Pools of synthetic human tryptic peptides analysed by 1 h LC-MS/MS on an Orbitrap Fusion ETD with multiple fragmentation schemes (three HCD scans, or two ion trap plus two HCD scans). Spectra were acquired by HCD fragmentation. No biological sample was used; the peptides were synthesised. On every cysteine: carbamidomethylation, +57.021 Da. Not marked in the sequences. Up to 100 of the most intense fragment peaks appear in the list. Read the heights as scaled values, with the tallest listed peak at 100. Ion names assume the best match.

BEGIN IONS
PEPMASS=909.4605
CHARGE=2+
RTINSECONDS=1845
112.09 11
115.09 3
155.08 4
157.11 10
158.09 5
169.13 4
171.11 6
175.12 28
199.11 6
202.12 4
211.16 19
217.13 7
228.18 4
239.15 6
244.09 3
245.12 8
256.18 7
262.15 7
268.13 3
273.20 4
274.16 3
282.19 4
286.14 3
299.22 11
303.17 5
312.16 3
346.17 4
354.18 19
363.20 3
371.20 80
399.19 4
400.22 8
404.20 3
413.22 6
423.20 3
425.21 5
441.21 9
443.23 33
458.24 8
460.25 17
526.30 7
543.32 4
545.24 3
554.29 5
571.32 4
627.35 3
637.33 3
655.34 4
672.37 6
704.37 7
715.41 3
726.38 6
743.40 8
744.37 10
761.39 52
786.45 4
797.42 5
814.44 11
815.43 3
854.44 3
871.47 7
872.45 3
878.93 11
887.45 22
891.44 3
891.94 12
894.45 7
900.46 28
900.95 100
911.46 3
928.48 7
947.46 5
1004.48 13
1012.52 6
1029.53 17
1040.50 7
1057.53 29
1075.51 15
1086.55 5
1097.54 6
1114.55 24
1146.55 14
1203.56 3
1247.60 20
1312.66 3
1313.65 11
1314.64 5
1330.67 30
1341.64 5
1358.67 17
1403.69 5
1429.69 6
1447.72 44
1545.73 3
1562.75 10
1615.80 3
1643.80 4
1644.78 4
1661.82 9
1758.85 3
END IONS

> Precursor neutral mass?
1816.906 Da. Working: subtract the proton mass 1.00728 from the m/z, then multiply by 2.

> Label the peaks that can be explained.
175.12 y1 +R | 262.15 y2 +S | 363.20 y3 +T | 460.25 y4 +P | 704.37 y6 +PF | 761.39 y7 +G | 947.46 y9 +GE | 1004.48 y10 +G | 1075.51 y11 +A | 1146.55 y12 +A | 1247.60 y13 +T | 1447.72 y15 +SI | 1562.75 y16 +D | 1661.82 y17 +V | 256.18 b2 +RV | 371.20 b3 +D | 458.24 b4 +S | 571.32 b5 +I | 672.37 b6 +T | 743.40 b7 +A | 814.44 b8 +A | 871.47 b9 +G | 928.48 b10 +G | 1057.53 b11 +E | 1114.55 b12 +G | 1358.67 b14 +PF | 1643.80 b17 +PTS | 157.11 y1-H2O | 158.09 y1-NH3 | 245.12 y2-NH3 | 346.17 y3-NH3 | 443.23 y4-NH3 | 744.37 y7-NH3 | 1545.73 y16-NH3 | 1644.78 y17-NH3 | 239.15 b2-NH3 | 354.18 b3-NH3 | 441.21 b4-NH3 | 554.29 b5-NH3 | 655.34 b6-NH3 | 726.38 b7-NH3 | 797.42 b8-NH3 | 854.44 b9-NH3 | 911.46 b10-NH3 | 1040.50 b11-NH3 | 1341.64 b14-NH3 | 228.18 a2 | 543.32 a5 | 715.41 a7 | 786.45 a8 | 1029.53 a11 | 1086.55 a12 | 1330.67 a14 | 1615.80 a17 | 900.46 precursor-H2O++ | 900.95 precursor-NH3++ | 155.08 int GP | 171.11 int PT-CO | 199.11 int PT | 244.09 int GGE | 268.13 int PTS-H2O | 286.14 int PTS | 112.09 imm. R-NH3

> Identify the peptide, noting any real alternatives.
1. RVDSITAAGGEGPFPTSR (confidence 0.99)

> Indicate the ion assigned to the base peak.
m/z 900.95 corresponds to precursor-NH3++, i.e. the whole peptide after loss of ammonia.